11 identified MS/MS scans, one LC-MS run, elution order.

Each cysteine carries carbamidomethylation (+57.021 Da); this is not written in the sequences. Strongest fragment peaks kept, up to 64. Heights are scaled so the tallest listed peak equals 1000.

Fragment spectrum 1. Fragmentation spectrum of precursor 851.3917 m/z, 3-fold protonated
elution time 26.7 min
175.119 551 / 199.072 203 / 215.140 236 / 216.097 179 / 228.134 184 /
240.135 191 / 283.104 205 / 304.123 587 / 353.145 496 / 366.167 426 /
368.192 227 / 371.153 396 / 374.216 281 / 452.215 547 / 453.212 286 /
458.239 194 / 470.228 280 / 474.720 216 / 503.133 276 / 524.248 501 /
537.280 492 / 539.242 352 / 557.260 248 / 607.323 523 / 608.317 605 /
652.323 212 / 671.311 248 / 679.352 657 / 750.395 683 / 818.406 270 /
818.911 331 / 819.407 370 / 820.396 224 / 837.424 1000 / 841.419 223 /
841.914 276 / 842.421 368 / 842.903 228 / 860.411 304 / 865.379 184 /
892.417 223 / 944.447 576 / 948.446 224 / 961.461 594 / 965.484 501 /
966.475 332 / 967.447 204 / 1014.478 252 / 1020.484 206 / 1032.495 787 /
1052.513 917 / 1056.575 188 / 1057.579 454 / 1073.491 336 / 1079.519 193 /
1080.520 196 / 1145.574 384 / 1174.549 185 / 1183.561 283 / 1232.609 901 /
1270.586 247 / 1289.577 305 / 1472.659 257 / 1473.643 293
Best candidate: SIHDAPPM(+15.99)TLDSSMSQSAAAYAQR isolated at M+1 (confidence 90%)
Ions assigned:
175.119 y1
374.216 y3
537.280 y4
608.317 y5
679.352 y6
750.395 y7
837.424 y8
965.484 y9
1052.513 y10
1183.561 y11
1270.586 y12
1472.659 y14
1014.478 y19++
453.212 b4
524.248 b5
865.379 b8
1079.519 b10
819.407 y8-H2O
820.396 y8-NH3
948.446 y9-NH3
474.720 b9-H2O++
671.311 internal PPM(+15.99)TLD
1080.520 b10 M+1

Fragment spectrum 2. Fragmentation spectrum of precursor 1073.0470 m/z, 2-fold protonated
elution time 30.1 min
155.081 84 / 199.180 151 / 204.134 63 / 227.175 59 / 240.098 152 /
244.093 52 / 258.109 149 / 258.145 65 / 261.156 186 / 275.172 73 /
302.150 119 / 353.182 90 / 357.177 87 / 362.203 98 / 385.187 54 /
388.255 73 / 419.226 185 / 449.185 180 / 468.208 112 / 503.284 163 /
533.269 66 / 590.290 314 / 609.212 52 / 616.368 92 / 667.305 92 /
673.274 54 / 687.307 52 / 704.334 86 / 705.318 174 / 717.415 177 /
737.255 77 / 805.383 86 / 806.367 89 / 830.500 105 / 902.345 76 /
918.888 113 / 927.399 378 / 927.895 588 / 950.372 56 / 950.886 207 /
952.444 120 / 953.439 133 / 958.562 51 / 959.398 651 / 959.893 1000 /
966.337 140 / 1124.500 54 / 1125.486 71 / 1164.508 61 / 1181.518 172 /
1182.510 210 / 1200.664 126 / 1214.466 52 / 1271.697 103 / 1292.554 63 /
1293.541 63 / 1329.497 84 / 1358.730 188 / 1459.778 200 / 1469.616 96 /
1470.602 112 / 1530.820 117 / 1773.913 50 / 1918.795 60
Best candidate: EQLDQATSANQQLTLDIQK isolated at M+1 (confidence 99%)
Ions assigned:
275.172 y2
388.255 y3
503.284 y4
616.368 y5
717.415 y6
830.500 y7
958.562 y8
1200.664 y10
1271.697 y11
1358.730 y12
1459.778 y13
1530.820 y14
1773.913 y16
258.109 b2
258.145 y2-NH3
240.098 b2-H2O
353.182 b3-H2O
468.208 b4-H2O
667.305 b6-H2O
927.399 b9-NH3
357.177 internal QLD

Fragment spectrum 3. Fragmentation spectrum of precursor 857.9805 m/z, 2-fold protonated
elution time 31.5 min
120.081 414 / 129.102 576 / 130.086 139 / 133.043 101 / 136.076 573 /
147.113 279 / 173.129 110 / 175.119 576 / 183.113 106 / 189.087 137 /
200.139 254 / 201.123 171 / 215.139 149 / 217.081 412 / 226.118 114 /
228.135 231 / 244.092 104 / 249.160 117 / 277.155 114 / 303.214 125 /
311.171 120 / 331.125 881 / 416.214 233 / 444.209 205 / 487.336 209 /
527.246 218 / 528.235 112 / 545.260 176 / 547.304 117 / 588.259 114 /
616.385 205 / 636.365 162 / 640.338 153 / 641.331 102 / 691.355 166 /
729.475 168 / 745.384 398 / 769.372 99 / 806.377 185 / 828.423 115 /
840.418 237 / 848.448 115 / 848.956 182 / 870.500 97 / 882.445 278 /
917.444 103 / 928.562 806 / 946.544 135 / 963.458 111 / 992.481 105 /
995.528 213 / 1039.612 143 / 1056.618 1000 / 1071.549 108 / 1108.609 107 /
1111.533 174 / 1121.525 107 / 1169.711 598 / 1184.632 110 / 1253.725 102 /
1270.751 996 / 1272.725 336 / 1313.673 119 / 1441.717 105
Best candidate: SENITLQAQIEALKR isolated at M+1 (confidence 99%)
Ions assigned:
175.119 y1
303.214 y2
487.336 y4
616.385 y5
729.475 y6
928.562 y8
1056.618 y9
1169.711 y10
1270.751 y11
217.081 b2
331.125 b3
444.209 b4
545.260 b5
1253.725 y11-NH3
527.246 b5-H2O
528.235 b5-NH3
640.338 b6-H2O
769.372 b7-NH3
840.418 b8-NH3
189.087 a2
416.214 a4
848.956 precursor-NH3++
200.139 internal NI-CO
215.139 internal IT
228.135 internal NI
244.092 internal EN

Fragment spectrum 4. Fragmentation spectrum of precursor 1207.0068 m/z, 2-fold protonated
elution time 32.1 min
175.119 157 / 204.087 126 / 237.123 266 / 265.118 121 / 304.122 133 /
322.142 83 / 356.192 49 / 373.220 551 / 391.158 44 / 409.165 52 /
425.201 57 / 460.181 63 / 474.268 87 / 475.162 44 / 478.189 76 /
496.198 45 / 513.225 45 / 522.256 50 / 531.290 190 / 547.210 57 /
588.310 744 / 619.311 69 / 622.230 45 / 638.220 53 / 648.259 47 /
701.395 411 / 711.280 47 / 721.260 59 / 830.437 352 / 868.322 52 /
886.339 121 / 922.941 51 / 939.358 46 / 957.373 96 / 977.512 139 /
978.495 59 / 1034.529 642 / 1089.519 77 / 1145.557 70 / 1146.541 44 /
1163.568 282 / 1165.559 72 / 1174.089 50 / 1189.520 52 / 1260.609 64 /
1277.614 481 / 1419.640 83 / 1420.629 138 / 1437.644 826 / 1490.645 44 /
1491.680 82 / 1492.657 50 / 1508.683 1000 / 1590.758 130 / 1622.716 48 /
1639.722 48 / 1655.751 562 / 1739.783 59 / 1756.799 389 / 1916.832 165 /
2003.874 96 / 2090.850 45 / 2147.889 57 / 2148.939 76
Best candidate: TYGSSCTFACNEGFELGGTPTR isolated at M+1 (confidence 99%)
Ions assigned:
175.119 y1
373.220 y3
474.268 y4
531.290 y5
588.310 y6
701.395 y7
830.437 y8
977.512 y9
1034.529 y10
1163.568 y11
1277.614 y12
1437.644 y13
1508.683 y14
1655.751 y15
1756.799 y16
1916.832 y17
2003.874 y18
265.118 b2
322.142 b3
496.198 b5
356.192 y3-NH3
1145.557 y11-H2O
1146.541 y11-NH3
1419.640 y13-H2O
1420.629 y13-NH3
1739.783 y16-NH3
391.158 b4-H2O
478.189 b5-H2O
638.220 b6-H2O
886.339 b8-H2O
957.373 b9-H2O
237.123 a2
475.162 internal ACNE

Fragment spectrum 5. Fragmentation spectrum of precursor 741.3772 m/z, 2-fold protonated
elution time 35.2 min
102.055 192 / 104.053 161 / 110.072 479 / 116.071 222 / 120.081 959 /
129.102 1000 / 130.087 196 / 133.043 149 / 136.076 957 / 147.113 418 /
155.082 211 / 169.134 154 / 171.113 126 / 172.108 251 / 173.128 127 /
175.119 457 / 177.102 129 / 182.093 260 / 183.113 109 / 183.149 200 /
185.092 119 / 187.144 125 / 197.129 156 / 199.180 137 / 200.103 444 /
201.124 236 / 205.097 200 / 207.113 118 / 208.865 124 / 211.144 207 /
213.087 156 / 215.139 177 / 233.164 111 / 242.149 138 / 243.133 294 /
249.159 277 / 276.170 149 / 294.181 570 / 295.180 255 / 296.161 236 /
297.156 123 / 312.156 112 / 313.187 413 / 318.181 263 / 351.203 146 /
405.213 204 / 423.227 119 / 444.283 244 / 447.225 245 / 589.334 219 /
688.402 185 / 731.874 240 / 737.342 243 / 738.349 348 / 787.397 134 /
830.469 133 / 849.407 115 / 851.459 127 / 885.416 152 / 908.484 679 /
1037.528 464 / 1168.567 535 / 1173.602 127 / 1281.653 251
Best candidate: QAIMEGYVAEITR isolated at M+1 (confidence 99%)
Ions assigned:
175.119 y1
276.170 y2
589.334 y5
688.402 y6
851.459 y7
908.484 y8
1037.528 y9
1168.567 y10
1281.653 y11
200.103 b2
313.187 b3
182.093 b2-H2O
295.180 b3-H2O
296.161 b3-NH3
172.108 a2
731.874 precursor-H2O++
102.055 immonium E
104.053 immonium M
136.076 immonium Y

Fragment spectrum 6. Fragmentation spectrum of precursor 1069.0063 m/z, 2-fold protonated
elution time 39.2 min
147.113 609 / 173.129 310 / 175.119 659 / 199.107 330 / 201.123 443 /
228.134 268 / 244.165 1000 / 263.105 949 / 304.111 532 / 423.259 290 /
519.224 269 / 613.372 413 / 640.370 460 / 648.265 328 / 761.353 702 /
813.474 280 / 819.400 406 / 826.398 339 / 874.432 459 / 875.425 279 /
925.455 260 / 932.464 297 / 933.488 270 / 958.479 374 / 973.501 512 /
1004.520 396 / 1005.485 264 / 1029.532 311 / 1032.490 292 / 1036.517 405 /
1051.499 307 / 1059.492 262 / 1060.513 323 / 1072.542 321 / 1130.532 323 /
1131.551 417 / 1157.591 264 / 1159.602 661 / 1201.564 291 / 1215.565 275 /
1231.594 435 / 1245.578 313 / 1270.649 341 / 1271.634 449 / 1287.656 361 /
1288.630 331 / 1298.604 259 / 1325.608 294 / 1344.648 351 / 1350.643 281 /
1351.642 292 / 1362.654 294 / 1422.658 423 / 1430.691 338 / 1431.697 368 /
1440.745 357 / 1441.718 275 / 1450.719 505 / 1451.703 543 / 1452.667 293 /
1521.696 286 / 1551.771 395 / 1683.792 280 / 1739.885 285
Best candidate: YGDTFTYQSVVILECDPK isolated at M+2 (confidence 99%)
Ions assigned:
147.113 y1
244.165 y2
519.224 y4
648.265 y5
761.353 y6
874.432 y7
973.501 y8
1159.602 y10
1287.656 y11
1450.719 y12
1551.771 y13
1059.492 precursor-NH3++

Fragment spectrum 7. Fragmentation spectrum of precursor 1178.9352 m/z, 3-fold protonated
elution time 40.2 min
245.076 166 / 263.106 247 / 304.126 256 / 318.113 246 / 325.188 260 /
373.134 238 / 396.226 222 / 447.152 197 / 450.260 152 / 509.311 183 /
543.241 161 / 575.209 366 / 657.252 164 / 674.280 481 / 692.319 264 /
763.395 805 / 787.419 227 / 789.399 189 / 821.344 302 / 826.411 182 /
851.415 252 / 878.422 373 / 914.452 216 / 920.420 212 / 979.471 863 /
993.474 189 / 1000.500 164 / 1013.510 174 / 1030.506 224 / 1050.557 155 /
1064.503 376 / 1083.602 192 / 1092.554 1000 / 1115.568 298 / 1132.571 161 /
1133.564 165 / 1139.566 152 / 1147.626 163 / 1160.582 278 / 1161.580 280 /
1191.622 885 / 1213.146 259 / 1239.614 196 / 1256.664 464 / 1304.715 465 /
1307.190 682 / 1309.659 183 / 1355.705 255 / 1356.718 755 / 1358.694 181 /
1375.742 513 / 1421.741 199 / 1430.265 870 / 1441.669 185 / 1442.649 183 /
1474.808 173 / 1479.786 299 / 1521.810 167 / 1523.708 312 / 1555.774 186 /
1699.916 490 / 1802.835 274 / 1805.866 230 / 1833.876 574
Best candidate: MADEQVFVTSAGMRPNVPQVAIVITDGQQTTTK isolated at M+2 (confidence 99%)
Ions assigned:
450.260 y4
763.395 y7
878.422 y8
979.471 y9
1092.554 y10
1191.622 y11
1304.715 y12
1375.742 y13
1474.808 y14
1699.916 y16
1083.602 y20++
1213.146 y23++
1256.664 y24++
1307.190 y25++
1356.718 y26++
1430.265 y27++
1479.786 y28++
318.113 b3
447.152 b4
575.209 b5
674.280 b6
821.344 b7
920.420 b8
1523.708 b14
1833.876 b17
1358.694 y13-NH3
1421.741 y27-NH3++
657.252 b6-NH3
1805.866 a17
245.076 internal DE
325.188 internal VPQ
373.134 internal DEQ
396.226 internal PQVA
509.311 internal PQVAI

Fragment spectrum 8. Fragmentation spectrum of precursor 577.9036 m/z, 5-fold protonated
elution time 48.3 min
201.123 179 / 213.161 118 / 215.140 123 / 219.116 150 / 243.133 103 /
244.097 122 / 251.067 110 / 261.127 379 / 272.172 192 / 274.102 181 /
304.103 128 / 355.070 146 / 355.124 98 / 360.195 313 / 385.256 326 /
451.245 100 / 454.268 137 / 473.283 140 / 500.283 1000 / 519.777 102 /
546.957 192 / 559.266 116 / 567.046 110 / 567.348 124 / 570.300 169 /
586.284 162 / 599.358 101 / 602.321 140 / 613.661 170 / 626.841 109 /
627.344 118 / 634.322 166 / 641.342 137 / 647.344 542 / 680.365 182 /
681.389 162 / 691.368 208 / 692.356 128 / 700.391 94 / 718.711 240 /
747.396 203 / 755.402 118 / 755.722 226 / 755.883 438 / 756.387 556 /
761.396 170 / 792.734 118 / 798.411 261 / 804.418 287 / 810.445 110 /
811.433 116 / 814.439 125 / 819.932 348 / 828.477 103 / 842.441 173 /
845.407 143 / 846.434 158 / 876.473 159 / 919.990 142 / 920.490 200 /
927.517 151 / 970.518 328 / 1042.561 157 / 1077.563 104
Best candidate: IM(+15.99)VLEQDVTSLKEEITHLLNDRDR isolated at M+2 (confidence 99%)
Ions assigned:
451.245 y7++
519.777 y8++
570.300 y9++
626.841 y10++
691.368 y11++
755.883 y12++
819.932 y13++
546.957 y13+++
876.473 y14++
919.990 y15++
613.661 y15+++
970.518 y16++
647.344 y16+++
680.365 y17+++
1077.563 y18++
718.711 y18+++
761.396 y19+++
804.418 y20+++
261.127 b2
360.195 b3
473.283 b4
602.321 b5
845.407 b7
201.123 internal VT
213.161 internal VL
215.140 internal IT
243.133 internal LE
627.344 y10++ M+1
756.387 y12++ M+1
920.490 y15++ M+1

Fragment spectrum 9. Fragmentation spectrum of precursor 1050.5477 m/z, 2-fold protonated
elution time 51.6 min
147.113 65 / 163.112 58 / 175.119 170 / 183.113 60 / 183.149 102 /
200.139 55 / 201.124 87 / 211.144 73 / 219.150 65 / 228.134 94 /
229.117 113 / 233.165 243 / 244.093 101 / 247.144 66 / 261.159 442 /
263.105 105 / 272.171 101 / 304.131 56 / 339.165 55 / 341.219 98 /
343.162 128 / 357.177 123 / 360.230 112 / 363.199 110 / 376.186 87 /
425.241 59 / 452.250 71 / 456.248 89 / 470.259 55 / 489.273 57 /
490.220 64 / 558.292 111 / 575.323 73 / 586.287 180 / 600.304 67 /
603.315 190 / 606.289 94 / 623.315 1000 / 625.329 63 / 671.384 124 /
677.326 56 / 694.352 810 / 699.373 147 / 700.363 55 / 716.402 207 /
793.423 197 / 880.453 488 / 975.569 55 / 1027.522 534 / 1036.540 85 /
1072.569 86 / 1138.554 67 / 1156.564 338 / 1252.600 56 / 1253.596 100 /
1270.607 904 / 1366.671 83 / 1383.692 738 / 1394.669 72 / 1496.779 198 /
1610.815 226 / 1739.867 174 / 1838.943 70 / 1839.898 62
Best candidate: IFVENLLNEFSVAPYSTR isolated at M+1 (confidence 99%)
Ions assigned:
175.119 y1
363.199 y3
623.315 y5
694.352 y6
793.423 y7
880.453 y8
1027.522 y9
1156.564 y10
1270.607 y11
1383.692 y12
1496.779 y13
1610.815 y14
1739.867 y15
1838.943 y16
261.159 b2
360.230 b3
489.273 b4
603.315 b5
716.402 b6
1072.569 b9
606.289 y5-NH3
677.326 y6-NH3
1138.554 y10-H2O
1252.600 y11-H2O
1366.671 y12-NH3
586.287 b5-NH3
699.373 b6-NH3
233.165 a2
575.323 a5
200.139 internal NL-CO
201.124 internal VE-CO
219.150 internal FV-CO
228.134 internal NL
229.117 internal VE
244.093 internal EN
247.144 internal FV
339.165 internal ENL-H2O
341.219 internal NLL
343.162 internal VEN
357.177 internal ENL
376.186 internal FVE
456.248 internal VENL
470.259 internal ENLL
1253.596 y11-H2O M+1

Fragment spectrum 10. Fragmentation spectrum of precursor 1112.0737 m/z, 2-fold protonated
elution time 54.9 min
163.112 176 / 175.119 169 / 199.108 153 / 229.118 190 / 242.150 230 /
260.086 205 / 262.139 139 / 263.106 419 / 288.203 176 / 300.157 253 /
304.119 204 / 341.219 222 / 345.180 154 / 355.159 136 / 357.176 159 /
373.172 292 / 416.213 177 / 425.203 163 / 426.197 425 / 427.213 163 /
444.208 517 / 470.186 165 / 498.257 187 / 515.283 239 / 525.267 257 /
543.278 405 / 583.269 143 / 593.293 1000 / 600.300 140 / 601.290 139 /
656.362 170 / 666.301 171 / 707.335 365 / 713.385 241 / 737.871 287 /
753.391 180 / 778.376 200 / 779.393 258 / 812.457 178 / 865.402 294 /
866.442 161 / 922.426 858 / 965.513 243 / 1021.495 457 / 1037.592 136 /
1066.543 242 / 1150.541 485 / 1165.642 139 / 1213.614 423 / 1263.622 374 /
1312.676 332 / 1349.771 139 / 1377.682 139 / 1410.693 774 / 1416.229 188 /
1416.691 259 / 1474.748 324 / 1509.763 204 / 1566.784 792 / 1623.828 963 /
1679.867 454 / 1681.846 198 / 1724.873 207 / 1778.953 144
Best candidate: SDGLAVLGVFLEVGSANPAYDK isolated at M+1 (confidence 99%)
Ions assigned:
262.139 y2
425.203 y3
593.293 y5
707.335 y6
778.376 y7
865.402 y8
922.426 y9
1021.495 y10
1150.541 y11
1263.622 y12
1410.693 y13
1509.763 y14
1566.784 y15
1679.867 y16
260.086 b3
373.172 b4
444.208 b5
543.278 b6
656.362 b7
713.385 b8
812.457 b9
355.159 b4-H2O
426.197 b5-H2O
525.267 b6-H2O
345.180 a4
416.213 a5
515.283 a6
229.118 internal EV
242.150 internal GLA
341.219 internal GLAV
357.176 internal DGLA

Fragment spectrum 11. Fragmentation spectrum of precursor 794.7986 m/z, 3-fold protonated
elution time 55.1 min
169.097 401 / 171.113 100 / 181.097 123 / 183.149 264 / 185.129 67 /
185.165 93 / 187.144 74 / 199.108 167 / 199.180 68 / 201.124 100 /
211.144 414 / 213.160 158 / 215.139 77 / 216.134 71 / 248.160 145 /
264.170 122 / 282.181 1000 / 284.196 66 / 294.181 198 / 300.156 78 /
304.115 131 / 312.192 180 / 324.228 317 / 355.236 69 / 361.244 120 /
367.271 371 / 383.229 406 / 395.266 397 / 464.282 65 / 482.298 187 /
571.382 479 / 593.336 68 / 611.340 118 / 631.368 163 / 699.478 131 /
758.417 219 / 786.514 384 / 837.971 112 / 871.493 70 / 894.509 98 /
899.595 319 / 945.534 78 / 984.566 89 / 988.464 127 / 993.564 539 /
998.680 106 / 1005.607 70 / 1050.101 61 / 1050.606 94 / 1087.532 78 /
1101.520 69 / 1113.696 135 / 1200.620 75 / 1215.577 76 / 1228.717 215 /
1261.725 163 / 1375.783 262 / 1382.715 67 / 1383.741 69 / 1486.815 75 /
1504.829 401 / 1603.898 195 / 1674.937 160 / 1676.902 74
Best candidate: APLLPTIAVEFDDVISKPILTK isolated at M+2 (confidence 99%)
Ions assigned:
248.160 y2
361.244 y3
571.382 y5
699.478 y6
786.514 y7
899.595 y8
1113.696 y10
1228.717 y11
1375.783 y12
1504.829 y13
1603.898 y14
1674.937 y15
837.971 y15++
894.509 y16++
993.564 y18++
1050.101 y19++
169.097 b2
282.181 b3
395.266 b4
1005.607 b10
1382.715 b13
1486.815 y13-H2O
984.566 y18-H2O++
264.170 b3-H2O
945.534 b18-NH3++
367.271 a4
171.113 internal AV
181.097 internal PT-H2O
183.149 internal PL-CO
185.129 internal IA
185.165 internal VI-CO
187.144 internal TI-CO
199.108 internal PT
201.124 internal IS
211.144 internal PL
213.160 internal VI
215.139 internal TI
216.134 internal SK
284.196 internal IAV
294.181 internal LPT-H2O
300.156 internal AVE
312.192 internal LPT
324.228 internal PLL
383.229 internal PTIA
482.298 internal PTIAV
611.340 internal PTIAVE
1050.606 y19++ M+1

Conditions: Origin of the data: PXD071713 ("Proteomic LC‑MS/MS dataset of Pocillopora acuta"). organism=Pocillopora acuta. Recorded for this sample: material: whole larvae (pool of 10); time: stage 4 settler. Proteins were cut into peptides with trypsin. The mass spectrometer used was Q Exactive HF, with HCD as the fragmentation method.